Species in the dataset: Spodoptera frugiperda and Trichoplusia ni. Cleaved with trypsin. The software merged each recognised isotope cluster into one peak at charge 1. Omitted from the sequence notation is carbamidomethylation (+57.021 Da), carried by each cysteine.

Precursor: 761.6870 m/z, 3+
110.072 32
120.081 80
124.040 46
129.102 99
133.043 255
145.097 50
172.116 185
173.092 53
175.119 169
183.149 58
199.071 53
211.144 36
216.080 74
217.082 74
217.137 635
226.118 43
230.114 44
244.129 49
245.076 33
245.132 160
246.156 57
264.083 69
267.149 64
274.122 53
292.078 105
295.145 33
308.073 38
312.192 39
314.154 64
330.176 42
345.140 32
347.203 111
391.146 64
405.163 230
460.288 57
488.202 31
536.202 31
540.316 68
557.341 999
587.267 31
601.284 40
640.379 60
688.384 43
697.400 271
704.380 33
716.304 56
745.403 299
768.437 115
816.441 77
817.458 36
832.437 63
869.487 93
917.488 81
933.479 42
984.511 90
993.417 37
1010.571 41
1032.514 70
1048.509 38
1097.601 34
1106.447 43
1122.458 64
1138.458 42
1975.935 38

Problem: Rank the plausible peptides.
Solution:
#1 MLCM[Oxidation]VDKDELDTAGMPLTAR (prob. 0.98)

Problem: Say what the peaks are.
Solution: 133.04 C(cam) immonium, 145.10 internal TA-CO, 173.09 internal TA, 175.12 y1, 183.15 internal PL-CO, 199.07 internal DT-H2O, 211.14 internal PL, 217.08 internal DT, 217.14 a2, 230.11 internal TAG, 244.13 internal DK, 245.08 internal DE, 245.13 b2, 246.16 y2, 274.12 internal LC, 308.07 internal CM[Oxidation], 312.19 internal PLT, 330.18 y3-NH3, 345.14 internal DTAG, 347.20 y3, 405.16 b3, 460.29 y4, 488.20 b4-CH4SO, 540.32 y5-NH3, 557.34 y5, 587.27 b5-CH4SO, 688.38 y6, 745.40 y7, 816.44 y8, 917.49 y9, 1032.51 y10, 1138.46 b9

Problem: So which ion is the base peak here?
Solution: m/z 557.341 is assigned as y5, that is, the last 5 residues (PLTAR), charge 1+.